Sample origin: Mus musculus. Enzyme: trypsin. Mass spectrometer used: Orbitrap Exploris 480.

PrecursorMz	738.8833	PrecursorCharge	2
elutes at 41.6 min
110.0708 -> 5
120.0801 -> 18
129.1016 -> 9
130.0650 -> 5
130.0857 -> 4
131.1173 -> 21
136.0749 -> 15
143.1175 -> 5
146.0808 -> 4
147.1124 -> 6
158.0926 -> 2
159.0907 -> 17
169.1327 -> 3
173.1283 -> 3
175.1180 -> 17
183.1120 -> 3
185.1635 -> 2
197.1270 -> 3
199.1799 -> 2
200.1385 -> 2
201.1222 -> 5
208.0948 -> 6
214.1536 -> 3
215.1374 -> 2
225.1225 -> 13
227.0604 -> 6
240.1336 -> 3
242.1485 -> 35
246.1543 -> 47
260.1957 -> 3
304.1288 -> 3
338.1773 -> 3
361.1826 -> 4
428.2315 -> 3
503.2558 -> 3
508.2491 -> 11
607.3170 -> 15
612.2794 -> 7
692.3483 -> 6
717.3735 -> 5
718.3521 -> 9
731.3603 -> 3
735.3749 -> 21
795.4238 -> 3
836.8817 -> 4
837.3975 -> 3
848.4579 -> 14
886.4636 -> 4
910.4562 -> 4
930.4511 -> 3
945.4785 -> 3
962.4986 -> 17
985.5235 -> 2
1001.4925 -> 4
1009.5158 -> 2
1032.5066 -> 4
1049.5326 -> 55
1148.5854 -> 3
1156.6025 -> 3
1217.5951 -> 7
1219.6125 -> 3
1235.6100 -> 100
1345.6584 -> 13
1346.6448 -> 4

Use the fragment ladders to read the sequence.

With a charge of 2+, the precursor at m/z 738.8833 amounts to 1475.752 Da as a neutral molecule.

y ladder from the C-terminus, baseline water + proton = 19.018:
y1 175.1180: +156.1002 = R
y2 246.1543: +71.0363 = A
y3 361.1826: +115.0283 = D
y4 508.2491: +147.0665 = F
y5 607.3170: +99.0679 = V
y6 735.3749: +128.0579 = Q
y7 848.4579: +113.0830 = L/I
y8 962.4986: +114.0407 = N
y9 1049.5326: +87.0340 = S
y10 1235.6100: +186.0774 = W
Final y -> MH+: 241.15 = a mass that would fit L/I + Q

For the b series, read from the N-terminus and start from a proton (1.007):
b2 242.1485: +241.1412 = a mass that would fit L/I + Q
b3 428.2315: +186.0830 = W

These steps get as far as (241.1412 Da)WSNLQVFDAR, leaving the gaps open. Any L could be I.

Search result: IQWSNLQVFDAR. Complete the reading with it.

241.1412 Da is IQ, whose residues add up to 241.143.
Peptide mass: 1475.752 Da (calculated).

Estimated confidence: 99%
Assignments: 1235.6100 -> y10 | 1049.5326 -> y9 | 246.1543 -> y2 | 242.1485 -> b2 | 735.3749 -> y6 | 120.0801 -> imm. F | 962.4986 -> y8 | 159.0907 -> imm. W | 175.1180 -> y1 | 607.3170 -> y5 | 848.4579 -> y7 | 1345.6584 -> y11-18 | 225.1225 -> b2-17 | 508.2491 -> y4 | 718.3521 -> y6-17 | 1217.5951 -> y10-18 | 612.2794 -> b5-17 | 1346.6448 -> y11-17 | 1032.5066 -> y9-17 | 361.1826 -> y3 | 214.1536 -> a2 | 428.2315 -> b3 | 945.4785 -> y8-17 | 158.0926 -> y1-17